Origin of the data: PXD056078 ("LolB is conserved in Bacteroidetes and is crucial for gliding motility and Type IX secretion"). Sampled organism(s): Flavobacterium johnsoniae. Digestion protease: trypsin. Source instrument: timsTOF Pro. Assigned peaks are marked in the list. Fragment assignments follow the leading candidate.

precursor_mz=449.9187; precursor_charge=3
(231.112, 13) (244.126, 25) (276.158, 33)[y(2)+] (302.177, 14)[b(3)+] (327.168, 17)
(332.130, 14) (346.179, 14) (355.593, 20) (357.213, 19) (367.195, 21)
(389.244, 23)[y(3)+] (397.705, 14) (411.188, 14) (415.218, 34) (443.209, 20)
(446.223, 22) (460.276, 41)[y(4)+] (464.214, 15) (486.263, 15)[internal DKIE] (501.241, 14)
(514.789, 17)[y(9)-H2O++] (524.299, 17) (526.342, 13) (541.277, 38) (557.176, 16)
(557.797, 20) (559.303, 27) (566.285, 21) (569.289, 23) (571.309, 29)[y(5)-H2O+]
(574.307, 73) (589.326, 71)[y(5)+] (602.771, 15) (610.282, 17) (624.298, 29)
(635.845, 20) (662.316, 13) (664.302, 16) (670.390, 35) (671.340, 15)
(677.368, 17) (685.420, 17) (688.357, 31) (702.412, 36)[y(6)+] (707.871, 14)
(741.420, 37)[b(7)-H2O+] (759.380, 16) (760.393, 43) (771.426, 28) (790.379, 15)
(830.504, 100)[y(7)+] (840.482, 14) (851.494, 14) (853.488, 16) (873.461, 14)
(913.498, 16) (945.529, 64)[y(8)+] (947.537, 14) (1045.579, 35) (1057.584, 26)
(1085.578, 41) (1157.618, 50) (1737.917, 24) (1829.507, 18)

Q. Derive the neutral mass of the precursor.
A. First m/z − 1.00728, then × 3: 1346.734 Da.

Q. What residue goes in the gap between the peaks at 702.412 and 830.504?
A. Difference 128.092, in line with lysine (K) (residue mass 128.095).

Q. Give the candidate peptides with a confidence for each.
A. SLTTDKIEAIEK (confident, 99%)

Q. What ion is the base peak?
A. The peak at m/z 830.504 comes from y(7)+, that is, the last 7 residues (KIEAIEK), charge 1+.

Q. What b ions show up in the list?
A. b3.

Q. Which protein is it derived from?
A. sulfate adenylyltransferase (BKM63_08505, A0A1J7BW58), residues 29 to 40 (not unique: other genes encoding it, 1).